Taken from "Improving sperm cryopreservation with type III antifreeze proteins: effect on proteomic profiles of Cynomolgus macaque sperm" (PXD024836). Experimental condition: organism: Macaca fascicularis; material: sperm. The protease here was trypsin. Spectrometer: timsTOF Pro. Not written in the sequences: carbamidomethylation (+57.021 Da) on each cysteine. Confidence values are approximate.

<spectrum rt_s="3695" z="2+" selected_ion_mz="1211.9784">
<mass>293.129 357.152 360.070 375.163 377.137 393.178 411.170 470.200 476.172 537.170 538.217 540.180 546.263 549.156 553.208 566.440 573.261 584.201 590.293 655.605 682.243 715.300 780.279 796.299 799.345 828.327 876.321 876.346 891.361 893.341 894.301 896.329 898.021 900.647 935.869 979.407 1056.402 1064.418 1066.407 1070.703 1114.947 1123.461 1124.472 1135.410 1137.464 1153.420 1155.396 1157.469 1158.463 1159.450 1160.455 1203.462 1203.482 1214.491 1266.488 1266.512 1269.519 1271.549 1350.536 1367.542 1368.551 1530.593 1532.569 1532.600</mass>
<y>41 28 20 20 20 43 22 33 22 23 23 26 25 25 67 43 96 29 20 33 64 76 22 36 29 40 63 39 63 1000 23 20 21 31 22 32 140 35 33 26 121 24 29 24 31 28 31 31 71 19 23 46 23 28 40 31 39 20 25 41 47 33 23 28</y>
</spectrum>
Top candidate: DFNPVCGTDM[Oxidation]ITYPNECTLC - 99%
Error: -6.7 ppm; Backbone bonds with an ion: 11 of 19; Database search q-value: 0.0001; Precursor neutral mass: 2421.942 Da; Specificity: one end was not made by the enzyme; Residues whose order the peaks leave open: D1-N3, P4-V5, C6-T8, D9-M10, T18-C20
Ions assigned: y7 at 893.341, y8 at 1056.402, b5 at 573.261, int PNECTL at 715.300, y4 at 553.208, y5 at 682.243, b8 at 891.361, y7-NH3 at 876.321, b12 iso1 at 1368.551, y3 at 393.178, b12 at 1367.542, y6 at 796.299, b13 at 1530.593, y9 at 1157.469, b11 at 1266.512, y12 at 1532.600, b10 at 1153.420, b12-NH3 at 1350.536, b10-H2O at 1135.410, precursor-NH3(2+) at 1203.482, b3 at 377.137, y3-H2O at 375.163